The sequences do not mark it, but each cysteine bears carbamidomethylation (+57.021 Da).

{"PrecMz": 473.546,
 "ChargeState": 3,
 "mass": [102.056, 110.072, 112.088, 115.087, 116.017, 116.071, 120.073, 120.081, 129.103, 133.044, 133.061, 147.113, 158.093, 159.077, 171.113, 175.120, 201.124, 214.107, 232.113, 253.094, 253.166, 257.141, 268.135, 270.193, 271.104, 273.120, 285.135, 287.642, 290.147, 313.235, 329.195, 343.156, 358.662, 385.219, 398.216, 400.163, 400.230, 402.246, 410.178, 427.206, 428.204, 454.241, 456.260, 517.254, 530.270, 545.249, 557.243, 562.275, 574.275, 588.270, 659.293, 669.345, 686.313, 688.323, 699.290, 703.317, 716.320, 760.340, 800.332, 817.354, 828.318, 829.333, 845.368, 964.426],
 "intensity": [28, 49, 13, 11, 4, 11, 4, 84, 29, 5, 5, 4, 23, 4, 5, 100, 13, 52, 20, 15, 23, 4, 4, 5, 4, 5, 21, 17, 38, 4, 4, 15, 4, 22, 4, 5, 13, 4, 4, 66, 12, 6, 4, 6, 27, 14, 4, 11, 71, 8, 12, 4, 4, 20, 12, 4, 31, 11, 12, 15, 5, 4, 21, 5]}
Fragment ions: 175.120 y1 +R; 290.147 y2 +D; 427.206 y3 +H; 214.107 y3^2; 574.275 y4 +F; 287.642 y4^2; 703.317 y5 +E; 760.340 y6 +G; 270.193 b2 +LR; 385.219 b3 +D; 545.249 b4 +C; 659.293 b5 +N; 716.320 b6 +G; 358.662 b6^2; 845.368 b7 +E; 158.093 y1-NH3; 273.120 y2-NH3; 410.178 y3-NH3; 557.243 y4-NH3; 343.156 y5-H2O^2; 253.166 b2-NH3; 699.290 b6-NH3; 517.254 a4; 688.323 a6; 253.094 int(HD); 257.141 int(FH-CO); 285.135 int(FH); 400.163 int(FHD); 102.056 Imm-E; 110.072 Imm-H; 112.088 Imm-R-NH3; 120.081 Imm-F; 133.044 Imm-C(cam)
Plausible peptides:
  LRDCNGEFHDR - secure, 99%
Elemental formula: C57H87N21O20S | Theoretical neutral mass: 1417.6157 Da | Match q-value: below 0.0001 | Taxon: Neurospora crassa | Measured neutral mass: 1417.616 Da

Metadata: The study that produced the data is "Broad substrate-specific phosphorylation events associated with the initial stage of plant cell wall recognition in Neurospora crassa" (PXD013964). organism=Neurospora crassa. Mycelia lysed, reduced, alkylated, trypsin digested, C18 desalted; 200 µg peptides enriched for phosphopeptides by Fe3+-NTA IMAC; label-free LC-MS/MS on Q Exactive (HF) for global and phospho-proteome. The sample: strain: FGSC 2489; genotype: wild type; medium: Vogel's salts, pre-grown on 2% sucrose; treatment: cellobiose; dose: 0.5%; time: 2 minute. Digestion of the proteins employed trypsin.